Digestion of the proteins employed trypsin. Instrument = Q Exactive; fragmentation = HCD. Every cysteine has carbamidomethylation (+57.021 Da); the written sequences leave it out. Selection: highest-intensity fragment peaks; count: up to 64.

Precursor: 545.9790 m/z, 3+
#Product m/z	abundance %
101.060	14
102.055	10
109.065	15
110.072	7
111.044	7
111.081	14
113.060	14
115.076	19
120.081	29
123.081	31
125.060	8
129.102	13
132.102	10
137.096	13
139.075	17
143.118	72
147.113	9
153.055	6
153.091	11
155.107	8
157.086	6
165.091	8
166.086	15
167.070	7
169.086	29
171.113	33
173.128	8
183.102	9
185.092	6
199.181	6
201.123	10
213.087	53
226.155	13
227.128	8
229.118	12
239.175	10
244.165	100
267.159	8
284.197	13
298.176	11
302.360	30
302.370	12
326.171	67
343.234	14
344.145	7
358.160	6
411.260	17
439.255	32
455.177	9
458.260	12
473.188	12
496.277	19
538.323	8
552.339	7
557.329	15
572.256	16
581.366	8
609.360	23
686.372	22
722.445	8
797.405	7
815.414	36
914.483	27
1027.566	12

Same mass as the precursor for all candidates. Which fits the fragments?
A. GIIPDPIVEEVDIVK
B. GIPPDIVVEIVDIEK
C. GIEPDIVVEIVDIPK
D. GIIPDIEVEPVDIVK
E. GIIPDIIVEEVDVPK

Best fit: E
Counting the matched b and y ions gives 4 for A, 2 for B, 3 for C, 6 for D and 14 for E.

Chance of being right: 99%
Labelled peaks: 147.113: y(1), 244.165: y(2), 343.234: y(3), 458.260: y(4), 557.329: y(5), 686.372: y(6), 815.414: y(7), 914.483: y(8), 1027.566: y(9), 171.113: b(2), 284.197: b(3), 496.277: b(5), 609.360: b(6), 722.445: b(7), 129.102: y(1)-H2O, 226.155: y(2)-H2O, 797.405: y(7)-H2O, 143.118: a(2), 581.366: a(6), 326.171: IPD internal, 344.145: EVD internal, 358.160: VEE internal, 439.255: IIPD internal, 473.188: EEVD internal, 538.323: PDIIV internal, 102.055: E immonium